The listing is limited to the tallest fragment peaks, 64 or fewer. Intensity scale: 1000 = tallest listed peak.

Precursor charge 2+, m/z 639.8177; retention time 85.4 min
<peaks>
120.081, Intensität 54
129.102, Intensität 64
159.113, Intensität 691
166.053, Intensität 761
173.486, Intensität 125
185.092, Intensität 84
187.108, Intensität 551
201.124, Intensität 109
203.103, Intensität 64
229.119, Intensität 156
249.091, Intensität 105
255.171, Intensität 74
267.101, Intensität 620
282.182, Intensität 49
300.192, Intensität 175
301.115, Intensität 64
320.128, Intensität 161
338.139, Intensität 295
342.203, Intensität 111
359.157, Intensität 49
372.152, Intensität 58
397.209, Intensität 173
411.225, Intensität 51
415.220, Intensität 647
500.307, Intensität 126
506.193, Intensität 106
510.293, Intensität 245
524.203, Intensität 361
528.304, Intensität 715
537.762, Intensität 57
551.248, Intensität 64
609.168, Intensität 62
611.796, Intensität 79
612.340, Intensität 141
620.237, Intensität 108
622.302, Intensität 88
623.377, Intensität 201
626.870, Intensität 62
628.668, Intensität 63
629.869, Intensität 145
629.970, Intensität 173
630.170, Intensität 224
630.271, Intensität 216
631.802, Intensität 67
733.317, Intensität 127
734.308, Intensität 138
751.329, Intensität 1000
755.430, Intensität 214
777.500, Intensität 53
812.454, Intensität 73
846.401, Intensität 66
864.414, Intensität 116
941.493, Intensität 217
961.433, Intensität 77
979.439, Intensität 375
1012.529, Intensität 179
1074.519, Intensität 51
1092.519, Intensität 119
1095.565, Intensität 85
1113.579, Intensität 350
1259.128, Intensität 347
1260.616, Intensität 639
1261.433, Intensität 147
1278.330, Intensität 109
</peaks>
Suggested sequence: SVIDIINGEATM(+15.99)
P(correct): 99%
Modifications: oxidation on M12 | Theoretical neutral mass: 1277.6173 Da | Precursor error: +2.8 ppm | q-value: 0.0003 | Organism: Homo sapiens | Order not fixed by the main ion series: S1-V2, I6-N7
Peak assignments:
159.113,a2
166.053,y1
187.108,b2
201.124,internal-ID-CO
203.103,y2-CH4SO
229.119,internal-ID
249.091,y2-H2O
267.101,y2
282.182,b3-H2O
300.192,b3
301.115,internal-NGE
320.128,y3-H2O
338.139,y3
342.203,internal-IDI
359.157,internal-GEAT
372.152,internal-NGEA
397.209,b4-H2O
415.220,b4
500.307,a5
506.193,y5-H2O
510.293,b5-H2O
524.203,y5
528.304,b5
620.237,y6-H2O
623.377,b6-H2O
733.317,y7-H2O
734.308,y7-NH3
751.329,y7
755.430,b7
812.454,b8
846.401,y8-H2O
864.414,y8
941.493,b9
961.433,y9-H2O
979.439,y9
1012.529,b10
1074.519,y10-H2O
1092.519,y10
1095.565,b11-H2O
1113.579,b11

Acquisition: This one is from Homo sapiens. Sample conditions: run type: fraction series; strain: SK-N-MC expressing HLA-A*02:01; material: cells; health: Ewing sarcoma; treatment: untreated; extract: HLA class I peptides (bb7.2 immunoprecipitation); fraction: 6. Digestion: none; peptides measured without protease treatment. The instrument used was Orbitrap Fusion.